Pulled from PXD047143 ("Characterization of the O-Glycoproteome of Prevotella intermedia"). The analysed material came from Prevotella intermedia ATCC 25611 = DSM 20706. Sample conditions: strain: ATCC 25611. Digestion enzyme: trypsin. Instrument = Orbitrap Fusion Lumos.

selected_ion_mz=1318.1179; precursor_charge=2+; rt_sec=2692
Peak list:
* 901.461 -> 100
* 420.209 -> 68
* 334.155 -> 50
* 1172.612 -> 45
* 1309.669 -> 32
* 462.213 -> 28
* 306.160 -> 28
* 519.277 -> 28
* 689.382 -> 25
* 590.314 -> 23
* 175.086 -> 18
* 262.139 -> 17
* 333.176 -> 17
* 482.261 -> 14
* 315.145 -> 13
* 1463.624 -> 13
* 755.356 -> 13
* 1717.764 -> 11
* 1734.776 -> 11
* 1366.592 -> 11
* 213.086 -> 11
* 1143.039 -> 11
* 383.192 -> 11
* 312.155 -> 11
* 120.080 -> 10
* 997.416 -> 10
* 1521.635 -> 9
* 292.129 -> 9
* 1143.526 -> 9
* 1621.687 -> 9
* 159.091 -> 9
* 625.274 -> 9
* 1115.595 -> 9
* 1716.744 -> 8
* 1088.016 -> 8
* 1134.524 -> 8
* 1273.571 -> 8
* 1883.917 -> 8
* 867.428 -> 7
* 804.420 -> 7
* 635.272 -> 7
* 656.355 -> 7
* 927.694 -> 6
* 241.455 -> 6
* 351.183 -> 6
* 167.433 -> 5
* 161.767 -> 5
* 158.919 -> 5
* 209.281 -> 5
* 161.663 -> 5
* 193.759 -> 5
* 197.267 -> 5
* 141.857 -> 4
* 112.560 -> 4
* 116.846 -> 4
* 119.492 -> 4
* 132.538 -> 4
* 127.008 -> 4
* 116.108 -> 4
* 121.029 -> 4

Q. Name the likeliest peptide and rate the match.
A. FWQYGADETDIHGTIPDVAVSADK
Match confidence: near certain

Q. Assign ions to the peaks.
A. 120.080 [imm. F], 159.091 [imm. W], 213.086 [internal PD], 262.139 [y2], 292.129 [internal QY], 306.160 [a2], 312.155 [internal PDV], 315.145 [internal WQ], 333.176 [y3], 334.155 [b2], 383.192 [internal PDVA], 420.209 [y4], 462.213 [b3], 482.261 [internal PDVAV], 519.277 [y5], 590.314 [y6], 625.274 [b4], 689.382 [y7], 901.461 [y9], 1115.595 [y11], 1143.526 [b21-NH3 2+], 1172.612 [y12], 1309.669 [y13], 1463.624 [b12], 1621.687 [b14], 1734.776 [b15]